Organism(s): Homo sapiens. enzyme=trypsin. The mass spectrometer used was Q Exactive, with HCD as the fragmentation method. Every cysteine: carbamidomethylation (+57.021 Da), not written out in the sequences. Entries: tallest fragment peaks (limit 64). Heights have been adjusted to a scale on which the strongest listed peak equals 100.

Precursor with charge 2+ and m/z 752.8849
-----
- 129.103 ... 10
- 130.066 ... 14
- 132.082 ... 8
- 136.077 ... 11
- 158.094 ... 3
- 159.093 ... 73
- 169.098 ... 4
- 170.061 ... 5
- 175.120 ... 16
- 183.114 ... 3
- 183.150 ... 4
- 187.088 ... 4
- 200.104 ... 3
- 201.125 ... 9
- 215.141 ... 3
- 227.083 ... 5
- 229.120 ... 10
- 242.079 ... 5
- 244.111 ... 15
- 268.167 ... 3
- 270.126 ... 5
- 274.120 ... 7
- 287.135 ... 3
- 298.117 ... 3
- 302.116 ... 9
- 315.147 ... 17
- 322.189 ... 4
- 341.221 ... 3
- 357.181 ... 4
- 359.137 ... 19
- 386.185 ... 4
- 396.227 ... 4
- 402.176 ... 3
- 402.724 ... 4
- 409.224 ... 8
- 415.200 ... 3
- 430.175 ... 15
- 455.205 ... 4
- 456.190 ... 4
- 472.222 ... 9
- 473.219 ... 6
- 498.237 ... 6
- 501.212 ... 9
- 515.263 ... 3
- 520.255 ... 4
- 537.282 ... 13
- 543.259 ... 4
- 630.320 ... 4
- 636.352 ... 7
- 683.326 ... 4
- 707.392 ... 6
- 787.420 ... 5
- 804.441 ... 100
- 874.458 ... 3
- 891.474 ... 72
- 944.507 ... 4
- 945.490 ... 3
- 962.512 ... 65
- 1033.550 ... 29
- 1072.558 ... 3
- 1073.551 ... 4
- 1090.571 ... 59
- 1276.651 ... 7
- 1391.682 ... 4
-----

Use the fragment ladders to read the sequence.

In neutral form, the 2+ precursor at m/z 752.8849 has a mass of 1503.755 Da.

y ladder, starting at 19.018 for water plus a proton, read from the C-terminus:
y1 175.120: +156.102 = R
y2 322.189: +147.069 = F
y3 409.224: +87.035 = S
y4 537.282: +128.058 = Q
y5 636.352: +99.070 = V
y6 707.392: +71.040 = A
y7 804.441: +97.049 = P
y8 891.474: +87.033 = S
y9 962.512: +71.038 = A
y10 1033.550: +71.038 = A
y11 1090.571: +57.021 = G
y12 1276.651: +186.080 = W
y13 1391.682: +115.031 = D
End of the y ladder to MH+: 113.08 = L/I

Starting from a proton (1.007), the b series reads from the N-terminus:
b2 229.120: +228.113 = maybe D + L/I, or E + V, or M + P; order not shown
b3 415.200: +186.080 = W
b4 472.222: +57.022 = G
b5 543.259: +71.037 = A

matched_peptide = IDWGAASPAVQSFR; calculated_mass = 1503.747 Da. Note that the steps do not separate L from I.

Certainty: secure
Ions assigned: y(1)-NH3 at 158.094 | imm. W at 159.093 | int PA at 169.098 | y(1) at 175.120 | int GAA at 200.104 | a(2) at 201.125 | b(2) at 229.120 | int WG at 244.111 | int PAV at 268.167 | int DW-CO at 274.120 | int GAAS at 287.135 | int DW at 302.116 | int WGA at 315.147 | y(2) at 322.189 | int DWG at 359.137 | int WGAA at 386.185 | int PAVQ at 396.227 | y(7)++ at 402.724 | y(3) at 409.224 | b(3) at 415.200 | int DWGA at 430.175 | b(4) at 472.222 | a(5) at 515.263 | y(4)-NH3 at 520.255 | y(4) at 537.282 | b(5) at 543.259 | y(12)-NH3++ at 630.320 | y(5) at 636.352 | y(6) at 707.392 | y(7)-NH3 at 787.420 | y(7) at 804.441 | y(8) at 891.474 | y(9)-H2O at 944.507 | y(9)-NH3 at 945.490 | y(9) at 962.512 | y(10) at 1033.550 | y(11)-H2O at 1072.558 | y(11)-NH3 at 1073.551 | y(11) at 1090.571 | y(12) at 1276.651 | y(13) at 1391.682